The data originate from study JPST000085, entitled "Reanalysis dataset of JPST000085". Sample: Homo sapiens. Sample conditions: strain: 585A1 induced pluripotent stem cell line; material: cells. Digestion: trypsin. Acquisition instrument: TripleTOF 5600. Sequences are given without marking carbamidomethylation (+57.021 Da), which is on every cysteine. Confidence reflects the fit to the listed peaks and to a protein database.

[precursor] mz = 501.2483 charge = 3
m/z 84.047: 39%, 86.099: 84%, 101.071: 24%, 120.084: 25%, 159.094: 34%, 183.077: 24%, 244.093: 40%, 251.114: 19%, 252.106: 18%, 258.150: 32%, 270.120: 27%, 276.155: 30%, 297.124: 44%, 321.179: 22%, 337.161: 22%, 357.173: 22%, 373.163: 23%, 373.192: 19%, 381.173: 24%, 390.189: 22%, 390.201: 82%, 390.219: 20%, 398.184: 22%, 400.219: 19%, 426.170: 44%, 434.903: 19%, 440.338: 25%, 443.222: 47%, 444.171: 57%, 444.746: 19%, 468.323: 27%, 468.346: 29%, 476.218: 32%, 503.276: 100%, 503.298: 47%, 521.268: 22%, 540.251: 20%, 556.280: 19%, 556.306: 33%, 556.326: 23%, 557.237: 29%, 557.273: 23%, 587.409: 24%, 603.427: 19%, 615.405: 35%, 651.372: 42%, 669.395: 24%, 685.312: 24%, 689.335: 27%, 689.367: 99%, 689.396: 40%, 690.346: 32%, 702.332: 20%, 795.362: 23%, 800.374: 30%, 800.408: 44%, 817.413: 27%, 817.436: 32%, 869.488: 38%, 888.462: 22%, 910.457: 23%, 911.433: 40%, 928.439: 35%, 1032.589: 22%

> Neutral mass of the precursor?
First m/z − 1.00728, then × 3: 1500.723 Da.

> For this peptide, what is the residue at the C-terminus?
K, lysine.

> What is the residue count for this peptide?
The peptide has 12 residues.

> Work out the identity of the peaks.
276.155 (y2) | 390.201 (y3) | 503.276 (y4) | 689.367 (y5) | 817.413 (y6) | 444.171 (b4) | 685.312 (b6) | 258.150 (y2-H2O) | 800.408 (y6-NH3) | 928.439 (y7-NH3) | 521.268 (y8-NH3(2+)) | 183.077 (b2-H2O) | 297.124 (b3-H2O) | 426.170 (b4-H2O) | 795.362 (b7-H2O) | 357.173 (NEL internal) | 86.099 (immonium L/I) | 101.071 (immonium Q) | 159.094 (immonium W)

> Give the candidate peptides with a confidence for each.
EANELQQWINEK
Assignment confidence: confident
Close rivals: n/a